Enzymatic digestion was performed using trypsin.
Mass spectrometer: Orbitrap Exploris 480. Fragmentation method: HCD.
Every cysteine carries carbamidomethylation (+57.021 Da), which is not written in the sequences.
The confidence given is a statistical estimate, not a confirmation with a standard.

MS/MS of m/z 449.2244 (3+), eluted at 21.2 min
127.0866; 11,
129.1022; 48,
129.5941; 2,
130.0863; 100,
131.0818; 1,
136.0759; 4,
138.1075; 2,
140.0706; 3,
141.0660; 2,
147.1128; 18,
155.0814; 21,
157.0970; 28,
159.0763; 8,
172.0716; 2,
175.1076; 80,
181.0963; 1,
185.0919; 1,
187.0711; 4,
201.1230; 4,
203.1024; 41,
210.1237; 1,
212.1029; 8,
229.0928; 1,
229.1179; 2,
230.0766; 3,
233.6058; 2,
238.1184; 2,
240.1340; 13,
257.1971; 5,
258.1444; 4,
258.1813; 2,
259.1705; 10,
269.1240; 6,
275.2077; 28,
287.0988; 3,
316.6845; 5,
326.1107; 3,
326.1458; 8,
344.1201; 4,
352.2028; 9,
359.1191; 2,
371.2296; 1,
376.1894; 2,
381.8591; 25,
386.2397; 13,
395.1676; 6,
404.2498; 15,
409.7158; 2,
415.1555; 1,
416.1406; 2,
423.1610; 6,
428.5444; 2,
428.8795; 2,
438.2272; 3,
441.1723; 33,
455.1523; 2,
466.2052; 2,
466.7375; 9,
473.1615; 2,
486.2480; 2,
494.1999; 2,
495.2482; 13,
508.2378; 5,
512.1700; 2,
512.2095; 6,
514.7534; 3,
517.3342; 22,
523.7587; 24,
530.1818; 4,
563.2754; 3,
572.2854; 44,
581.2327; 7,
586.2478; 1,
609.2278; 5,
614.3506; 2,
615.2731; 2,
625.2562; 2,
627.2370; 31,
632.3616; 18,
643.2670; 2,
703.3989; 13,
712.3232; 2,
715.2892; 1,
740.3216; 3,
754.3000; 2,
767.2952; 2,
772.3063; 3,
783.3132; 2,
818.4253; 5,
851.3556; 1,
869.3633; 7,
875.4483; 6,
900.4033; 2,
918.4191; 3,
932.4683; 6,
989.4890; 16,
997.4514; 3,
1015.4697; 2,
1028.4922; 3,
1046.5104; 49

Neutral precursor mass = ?
Neutral mass = 3 × (m/z − 1.00728) = 1344.651 Da.

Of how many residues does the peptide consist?
Residue count: 14.

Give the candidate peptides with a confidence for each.
TTPGGGGDADIEKK (0.99)

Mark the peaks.
| m/z | ion |
|---|---|
| 127.0866 | int(PG-CO) |
| 129.1022 | y(1)-H2O |
| 129.5941 | y(2)-NH3^2 |
| 130.0863 | y(1)-NH3 |
| 138.1075 | y(2)^2 |
| 147.1128 | y(1) |
| 155.0814 | int(PG) |
| 159.0763 | int(DA-CO) |
| 172.0716 | int(GGG) |
| 175.1076 | a(2) |
| 185.0919 | b(2)-H2O |
| 187.0711 | int(DA) |
| 201.1230 | int(DI-CO) |
| 203.1024 | b(2) |
| 212.1029 | int(PGG) |
| 229.0928 | int(GGGG) |
| 229.1179 | int(DI) |
| 230.0766 | int(GGD) |
| 240.1340 | int(EK-H2O) |
| 257.1971 | y(2)-H2O |
| 258.1444 | int(EK) |
| 258.1813 | y(2)-NH3 |
| 259.1705 | y(4)^2 |
| 269.1240 | int(PGGG) |
| 275.2077 | y(2) |
| 287.0988 | int(GGGD) |
| 316.6845 | y(5)^2 |
| 326.1458 | int(PGGGG) |
| 352.2028 | y(6)^2 |
| 359.1191 | int(GDAD) |
| 371.2296 | int(IEK) |
| 381.8591 | y(12)^3 |
| 386.2397 | y(3)-H2O |
| 404.2498 | y(3) |
| 409.7158 | y(7)^2 |
| 438.2272 | y(8)^2 |
| 441.1723 | int(PGGGGD) |
| 466.7375 | y(9)^2 |
| 486.2480 | y(10)-H2O^2 |
| 495.2482 | y(10)^2 |
| 514.7534 | y(11)-H2O^2 |
| 517.3342 | y(4) |
| 523.7587 | y(11)^2 |
| 563.2754 | y(12)-H2O^2 |
| 572.2854 | y(12)^2 |
| 614.3506 | y(5)-H2O |
| 615.2731 | a(8) |
| 625.2562 | b(8)-H2O |
| 632.3616 | y(5) |
| 643.2670 | b(8) |
| 703.3989 | y(6) |
| 818.4253 | y(7) |
| 875.4483 | y(8) |
| 932.4683 | y(9) |
| 989.4890 | y(10) |
| 1028.4922 | y(11)-H2O |
| 1046.5104 | y(11) |